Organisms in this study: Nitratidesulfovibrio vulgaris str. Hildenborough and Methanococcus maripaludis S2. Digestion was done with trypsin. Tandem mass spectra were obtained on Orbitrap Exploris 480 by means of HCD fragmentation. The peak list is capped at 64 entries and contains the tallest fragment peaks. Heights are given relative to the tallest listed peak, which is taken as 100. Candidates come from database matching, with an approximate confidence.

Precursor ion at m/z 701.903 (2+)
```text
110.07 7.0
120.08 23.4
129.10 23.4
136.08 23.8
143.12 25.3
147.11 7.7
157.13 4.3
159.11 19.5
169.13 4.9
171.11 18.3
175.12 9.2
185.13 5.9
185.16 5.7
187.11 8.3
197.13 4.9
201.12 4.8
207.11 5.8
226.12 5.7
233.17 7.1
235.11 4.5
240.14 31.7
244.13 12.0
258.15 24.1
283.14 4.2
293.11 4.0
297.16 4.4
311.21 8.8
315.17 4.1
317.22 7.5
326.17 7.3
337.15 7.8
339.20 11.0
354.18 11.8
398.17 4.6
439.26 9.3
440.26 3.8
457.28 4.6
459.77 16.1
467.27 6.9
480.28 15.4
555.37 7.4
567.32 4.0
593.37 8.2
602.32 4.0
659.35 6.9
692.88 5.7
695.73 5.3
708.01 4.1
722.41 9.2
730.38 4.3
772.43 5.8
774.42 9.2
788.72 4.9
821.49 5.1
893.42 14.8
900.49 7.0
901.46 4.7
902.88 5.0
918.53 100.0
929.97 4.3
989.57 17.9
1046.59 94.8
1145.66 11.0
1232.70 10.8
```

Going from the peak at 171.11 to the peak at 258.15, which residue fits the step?
The separation is 87.04, consistent with serine (S) at residue mass 87.03.

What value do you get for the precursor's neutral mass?
1401.791 Da, from (m/z − 1.00728) × 2.

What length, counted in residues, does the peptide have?
It contains 14 residues.

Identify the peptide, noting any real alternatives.
GLSVGAPVELYGIK, 99%

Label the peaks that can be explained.
147.11 (y1); 317.22 (y3); 480.28 (y4); 593.37 (y5); 722.41 (y6); 918.53 (y8); 459.77 (y8 2+); 989.57 (y9); 1046.59 (y10); 1145.66 (y11); 1232.70 (y12); 171.11 (b2); 258.15 (b3); 129.10 (y1-H2O); 240.14 (b3-H2O); 339.20 (b4-H2O); 467.27 (b6-H2O); 143.12 (a2); 159.11 (int. SV-CO); 169.13 (int. PV-CO); 187.11 (int. SV); 197.13 (int. PV); 201.12 (int. LS); 226.12 (int. GAP); 244.13 (int. SVG); 315.17 (int. SVGA); 326.17 (int. PVE); 602.32 (int. PVELY); 659.35 (int. PVELYG); 136.08 (Imm-Y)